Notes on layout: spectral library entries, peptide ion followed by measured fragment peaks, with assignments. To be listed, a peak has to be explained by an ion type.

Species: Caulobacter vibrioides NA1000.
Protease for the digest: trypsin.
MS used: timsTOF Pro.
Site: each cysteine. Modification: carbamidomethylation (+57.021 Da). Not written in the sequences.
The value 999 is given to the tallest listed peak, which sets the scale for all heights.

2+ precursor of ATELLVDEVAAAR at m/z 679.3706
245.074 28 DE internal
284.121 327 b3-H2O
300.164 17 y3-NH3
302.134 172 b3
317.195 71 y3
326.169 35 TEL-H2O internal
344.182 58 TEL internal
371.191 15 EVAA internal
397.210 66 b4-H2O
415.217 368 b4
455.285 45 ELLV internal
457.267 28 TELL internal
487.301 70 y5
500.306 87 a5
510.292 92 b5-H2O
528.305 22 b5
598.334 58 y6-H2O
609.358 69 b6-H2O
616.342 245 y6
731.367 999 y7
813.420 41 y8-NH3
830.434 924 y8
925.511 38 y9-H2O
943.521 502 y9
1056.609 210 y10
Chance of being right: 99%

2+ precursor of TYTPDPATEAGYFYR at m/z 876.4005
237.123 181 a2
265.117 95 b2
311.141 19 YF internal
314.132 55 TPD internal
338.180 81 y2
366.164 246 b3
381.177 68 PDPA internal
485.256 33 y3
560.232 116 b5-H2O
578.249 116 b5
645.293 34 y11(2+)
648.318 22 y4
705.339 186 y5
735.336 100 y13-H2O(2+)
746.332 29 b7
776.377 128 y6
905.415 130 y7
1006.461 109 y8
1077.502 24 y9
1174.551 774 y10
1289.590 35 y11
1386.631 999 y12
1487.682 507 y13
1751.790 537 precursor
Chance of being right: 99%